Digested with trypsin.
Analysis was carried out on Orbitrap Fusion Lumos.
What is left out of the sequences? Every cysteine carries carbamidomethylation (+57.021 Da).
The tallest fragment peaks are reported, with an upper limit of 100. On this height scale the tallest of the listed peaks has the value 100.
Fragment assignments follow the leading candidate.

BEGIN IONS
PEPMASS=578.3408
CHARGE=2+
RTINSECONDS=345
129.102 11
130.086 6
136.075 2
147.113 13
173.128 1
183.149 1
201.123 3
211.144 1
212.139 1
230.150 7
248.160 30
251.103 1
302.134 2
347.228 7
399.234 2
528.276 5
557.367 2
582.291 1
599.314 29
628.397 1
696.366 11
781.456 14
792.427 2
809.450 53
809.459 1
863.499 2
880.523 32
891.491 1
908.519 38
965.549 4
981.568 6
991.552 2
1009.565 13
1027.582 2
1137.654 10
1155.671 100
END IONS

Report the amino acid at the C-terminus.
K (lysine).

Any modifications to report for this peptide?
Modifications to report: none.

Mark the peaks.
y1 +K 147.113, y2 +T 248.160, y3 +V 347.228, y5 +PL 557.367, y6 +A 628.397, b3 +RLE 399.234, b4 +E 528.276, b5 +A 599.314, b6 +P 696.366, b7 +L 809.450, b8 +V 908.519, b9 +T 1009.565, y1-H2O 129.102, y1-NH3 130.086, y2-H2O 230.150, y9-H2O 981.568, b5-NH3 582.291, b7-NH3 792.427, b8-NH3 891.491, b9-H2O 991.552, a7 781.456, a8 880.523, p 1155.671, int. VT-CO 173.128, int. PL-CO 183.149, int. VT 201.123, int. PL 211.144

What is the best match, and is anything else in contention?
  RLEEAPLVTK 99%

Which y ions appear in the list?
y1, y2, y3, y5 and y6.